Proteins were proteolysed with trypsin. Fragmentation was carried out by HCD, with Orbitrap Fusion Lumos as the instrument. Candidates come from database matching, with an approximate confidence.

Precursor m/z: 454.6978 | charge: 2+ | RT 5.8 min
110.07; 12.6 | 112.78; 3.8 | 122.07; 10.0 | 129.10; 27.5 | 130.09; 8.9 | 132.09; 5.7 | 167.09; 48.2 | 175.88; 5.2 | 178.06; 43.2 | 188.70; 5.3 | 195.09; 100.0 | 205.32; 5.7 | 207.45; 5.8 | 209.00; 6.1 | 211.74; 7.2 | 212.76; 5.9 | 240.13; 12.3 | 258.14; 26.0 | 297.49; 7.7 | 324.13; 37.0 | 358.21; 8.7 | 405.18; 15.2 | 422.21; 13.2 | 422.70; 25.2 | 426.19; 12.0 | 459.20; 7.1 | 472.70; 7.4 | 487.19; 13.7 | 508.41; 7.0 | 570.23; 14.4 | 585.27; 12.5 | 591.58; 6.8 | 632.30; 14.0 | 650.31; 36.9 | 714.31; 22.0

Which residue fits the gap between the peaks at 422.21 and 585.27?
For a gap of 163.06, the match is tyrosine (Y), with residue mass 163.06.

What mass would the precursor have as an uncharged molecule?
By the relation M = (m/z − 1.00728) × 2, M is 907.381 Da.

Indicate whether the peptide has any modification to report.
Yes. Reportable: oxidation on M5.

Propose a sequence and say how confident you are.
GHEYM[+15.9949]QK
Reliability: very strong

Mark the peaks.
m/z 110.07: imm H
m/z 129.10: y1-H2O
m/z 130.09: y1-NH3
m/z 167.09: a2
m/z 195.09: b2
m/z 258.14: y2-NH3
m/z 324.13: b3
m/z 358.21: y3-CH4SO
m/z 405.18: y3-NH3
m/z 422.21: y3
m/z 422.70: p-CH4SO²⁺
m/z 426.19: y6²⁺
m/z 459.20: a4
m/z 487.19: b4
m/z 570.23: b5-CH4SO
m/z 585.27: y4
m/z 650.31: y5-CH4SO
m/z 714.31: y5

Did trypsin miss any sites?
It has none.

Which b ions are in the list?
b2, b3 and b4.

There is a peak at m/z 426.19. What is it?
m/z 426.19 represents y6²⁺, namely the last 6 residues (HEYMQK), charge 2+.